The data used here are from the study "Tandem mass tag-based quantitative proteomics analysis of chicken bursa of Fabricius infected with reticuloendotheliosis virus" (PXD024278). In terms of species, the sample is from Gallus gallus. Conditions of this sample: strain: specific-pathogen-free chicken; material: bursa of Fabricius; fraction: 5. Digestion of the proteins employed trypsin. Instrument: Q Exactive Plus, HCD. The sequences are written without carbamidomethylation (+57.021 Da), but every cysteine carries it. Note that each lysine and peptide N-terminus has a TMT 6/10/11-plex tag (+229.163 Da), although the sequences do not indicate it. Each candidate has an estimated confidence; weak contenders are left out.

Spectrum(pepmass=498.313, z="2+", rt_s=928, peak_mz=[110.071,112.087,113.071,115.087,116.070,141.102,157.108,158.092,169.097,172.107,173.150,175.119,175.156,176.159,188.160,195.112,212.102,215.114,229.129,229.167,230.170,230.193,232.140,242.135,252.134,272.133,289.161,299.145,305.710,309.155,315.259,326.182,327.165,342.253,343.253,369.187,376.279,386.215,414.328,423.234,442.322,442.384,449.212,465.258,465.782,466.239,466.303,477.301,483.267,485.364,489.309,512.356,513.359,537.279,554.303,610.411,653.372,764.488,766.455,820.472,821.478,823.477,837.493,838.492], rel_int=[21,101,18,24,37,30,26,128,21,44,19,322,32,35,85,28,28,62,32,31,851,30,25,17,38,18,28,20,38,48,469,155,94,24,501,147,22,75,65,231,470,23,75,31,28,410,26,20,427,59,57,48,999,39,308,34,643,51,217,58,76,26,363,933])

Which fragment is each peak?
175.119 (y1), 232.140 (y2), 289.161 (y3), 386.215 (y4), 483.267 (y5), 242.135 (y5++), 554.303 (y6), 653.372 (y7), 343.253 (b1), 442.322 (b2), 513.359 (b3), 610.411 (b4), 764.488 (b6), 157.108 (y1-H2O), 158.092 (y1-NH3), 215.114 (y2-NH3), 272.133 (y3-NH3), 369.187 (y4-NH3), 466.239 (y5-NH3), 537.279 (y6-NH3), 315.259 (a1), 414.328 (a2), 485.364 (a3), 489.309 (precursor-H2O++), 141.102 (int AP-CO), 169.097 (int AP), 195.112 (int PP), 212.102 (int PGG), 252.134 (int PPG), 309.155 (int PPGG), 112.087 (imm. R-NH3), 230.170 (cleaved tag)

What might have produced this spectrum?
IVAPPGGR (firm)